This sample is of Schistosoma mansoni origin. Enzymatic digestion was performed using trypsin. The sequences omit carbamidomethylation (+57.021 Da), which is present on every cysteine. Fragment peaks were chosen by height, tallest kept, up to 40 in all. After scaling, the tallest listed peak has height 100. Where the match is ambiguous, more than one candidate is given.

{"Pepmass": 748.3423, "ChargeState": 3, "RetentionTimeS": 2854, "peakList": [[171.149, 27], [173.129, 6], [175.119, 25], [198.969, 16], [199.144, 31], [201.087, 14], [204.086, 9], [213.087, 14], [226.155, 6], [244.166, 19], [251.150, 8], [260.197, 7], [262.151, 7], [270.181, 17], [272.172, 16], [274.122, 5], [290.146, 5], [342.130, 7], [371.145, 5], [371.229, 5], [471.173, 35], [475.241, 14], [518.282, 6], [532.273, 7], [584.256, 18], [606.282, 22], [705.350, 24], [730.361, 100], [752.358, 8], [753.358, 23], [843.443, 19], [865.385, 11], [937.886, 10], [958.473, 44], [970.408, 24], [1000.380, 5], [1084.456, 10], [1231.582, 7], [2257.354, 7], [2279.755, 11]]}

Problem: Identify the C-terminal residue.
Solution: That is lysine (K).

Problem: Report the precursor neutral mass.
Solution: 2242.005 Da, found by subtracting 1.00728 from the m/z and multiplying the difference by 3.

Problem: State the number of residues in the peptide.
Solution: It contains 18 residues.

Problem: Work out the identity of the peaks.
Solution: 260.197 [y_2 +IK] | 518.282 [y_4 +EE] | 730.361 [y_6 +PD] | 843.443 [y_7 +I] | 958.473 [y_8 +D] | 1231.582 [y_10 +CL] | 475.241 [b_4] | 606.282 [b_5 +M] | 705.350 [b_6 +V] | 865.385 [b_7 +C] | 371.229 [y_3-H2O] | 173.129 [a_2] | 213.087 [internal PD] | 251.150 [internal IH] | 274.122 [internal CL] | 342.130 [internal PDE] | 471.173 [internal PDEE] | 584.256 [internal PDEEI]

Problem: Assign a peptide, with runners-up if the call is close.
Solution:
1. SIHHMVCM[Oxidation]CLDIPDEEIK [high]